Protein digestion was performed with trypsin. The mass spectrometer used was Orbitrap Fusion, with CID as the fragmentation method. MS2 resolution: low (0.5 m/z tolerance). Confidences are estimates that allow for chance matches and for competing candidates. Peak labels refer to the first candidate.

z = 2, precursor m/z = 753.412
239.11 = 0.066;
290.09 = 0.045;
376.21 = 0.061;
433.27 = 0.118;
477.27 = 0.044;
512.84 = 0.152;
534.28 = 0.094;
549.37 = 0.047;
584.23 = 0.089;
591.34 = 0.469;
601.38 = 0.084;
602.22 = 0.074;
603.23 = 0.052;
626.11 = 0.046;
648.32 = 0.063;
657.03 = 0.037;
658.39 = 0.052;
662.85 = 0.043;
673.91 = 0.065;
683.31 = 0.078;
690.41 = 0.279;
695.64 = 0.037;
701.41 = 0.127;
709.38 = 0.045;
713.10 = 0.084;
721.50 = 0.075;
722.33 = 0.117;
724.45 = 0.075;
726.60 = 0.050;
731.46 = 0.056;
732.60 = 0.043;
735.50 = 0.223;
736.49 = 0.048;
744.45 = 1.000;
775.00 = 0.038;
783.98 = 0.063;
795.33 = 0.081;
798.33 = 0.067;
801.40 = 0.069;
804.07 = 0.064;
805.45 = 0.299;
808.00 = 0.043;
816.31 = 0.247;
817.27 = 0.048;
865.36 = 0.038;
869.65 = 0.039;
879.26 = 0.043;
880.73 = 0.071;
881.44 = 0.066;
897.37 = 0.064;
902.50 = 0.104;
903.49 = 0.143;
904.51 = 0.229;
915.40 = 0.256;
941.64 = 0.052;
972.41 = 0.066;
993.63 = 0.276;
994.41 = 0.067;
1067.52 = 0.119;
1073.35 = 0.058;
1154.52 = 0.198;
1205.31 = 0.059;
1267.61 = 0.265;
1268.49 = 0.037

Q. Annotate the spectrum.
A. 376.21 is y1, 433.27 is y2, 534.28 is y3, 591.34 is y4, 690.41 is y5, 805.45 is y6, 904.51 is y7, 1067.52 is y8, 1154.52 is y9, 1267.61 is y10, 239.11 is b2, 602.22 is b5, 701.41 is b6, 816.31 is b7, 915.40 is b8, 972.41 is b9, 1073.35 is b10, 584.23 is b5-H2O, 683.31 is b6-H2O, 798.33 is b7-H2O, 897.37 is b8-H2O, 744.45 is precursor-H2O^2, 817.27 is b7 isotope, 1268.49 is y10 isotope

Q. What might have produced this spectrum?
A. HTLSYVDVGTGK(tmt)
Probability: 99%

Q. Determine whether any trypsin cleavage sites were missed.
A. The peptide contains none.

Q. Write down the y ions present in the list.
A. y1, y2, y3, y4, y5, y6, y7, y8, y9 and y10.